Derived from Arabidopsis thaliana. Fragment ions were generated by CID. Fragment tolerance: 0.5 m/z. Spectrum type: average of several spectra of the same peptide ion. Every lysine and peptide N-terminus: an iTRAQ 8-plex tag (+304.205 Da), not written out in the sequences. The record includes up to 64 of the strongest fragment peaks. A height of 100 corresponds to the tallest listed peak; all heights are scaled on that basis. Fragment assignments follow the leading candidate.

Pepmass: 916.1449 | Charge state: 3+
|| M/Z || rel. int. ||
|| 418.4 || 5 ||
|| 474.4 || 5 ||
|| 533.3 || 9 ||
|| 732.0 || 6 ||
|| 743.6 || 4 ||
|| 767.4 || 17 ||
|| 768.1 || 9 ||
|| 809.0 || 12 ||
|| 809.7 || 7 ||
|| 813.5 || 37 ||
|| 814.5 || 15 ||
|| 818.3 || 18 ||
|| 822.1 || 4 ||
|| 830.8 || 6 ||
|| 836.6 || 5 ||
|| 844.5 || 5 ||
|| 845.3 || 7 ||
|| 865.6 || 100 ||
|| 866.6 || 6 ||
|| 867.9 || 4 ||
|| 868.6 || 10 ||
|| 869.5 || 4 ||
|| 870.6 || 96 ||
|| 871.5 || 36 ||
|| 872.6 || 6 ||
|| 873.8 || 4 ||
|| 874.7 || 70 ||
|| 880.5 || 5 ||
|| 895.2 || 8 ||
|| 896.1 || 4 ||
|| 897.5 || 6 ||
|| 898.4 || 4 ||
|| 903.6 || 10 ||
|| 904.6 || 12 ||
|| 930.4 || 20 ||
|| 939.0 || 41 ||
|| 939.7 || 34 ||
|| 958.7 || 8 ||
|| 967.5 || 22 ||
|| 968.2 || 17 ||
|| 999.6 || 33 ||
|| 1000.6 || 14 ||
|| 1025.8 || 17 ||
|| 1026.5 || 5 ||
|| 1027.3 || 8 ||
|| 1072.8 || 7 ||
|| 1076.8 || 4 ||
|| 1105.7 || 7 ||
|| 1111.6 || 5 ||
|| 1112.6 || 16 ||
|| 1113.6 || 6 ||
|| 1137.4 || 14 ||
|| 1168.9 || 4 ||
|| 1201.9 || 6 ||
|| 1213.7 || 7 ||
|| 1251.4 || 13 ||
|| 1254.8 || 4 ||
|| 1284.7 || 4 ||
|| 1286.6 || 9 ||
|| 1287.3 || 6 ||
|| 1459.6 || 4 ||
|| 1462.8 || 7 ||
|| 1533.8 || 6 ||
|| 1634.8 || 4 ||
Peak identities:
y4	474.4
y7	813.5
y8	870.6
y9	999.6
y10	1112.6
y11	1213.7
y12	1284.7
y17 2+	895.2
b1	418.4
b2	533.3
b4	743.6
b7	1105.7
b11	1462.8
b11 2+	732.0
b12	1533.8
b12 2+	767.4
b13	1634.8
b13 2+	818.3
b14 2+	874.7
b16 2+	967.5
b18 2+	1072.8
b19 2+	1137.4
b21 2+	1251.4
b22 2+	1286.6
b13-H2O 2+	809.0
b14-H2O 2+	865.6
b6 or b16-H2O 2+	958.7
y7 iso1	814.5
y9 iso1	1000.6
y10 iso1	1113.6
Peptide: LDPLQSFGDGQATLEGPIEEVAR
Confidence in the match: 0.99
Elemental formula: C113[13C]7H192N31[15N]O41
Monoisotopic mass: 2745.4128 Da
Cleavages seen: 15 of 22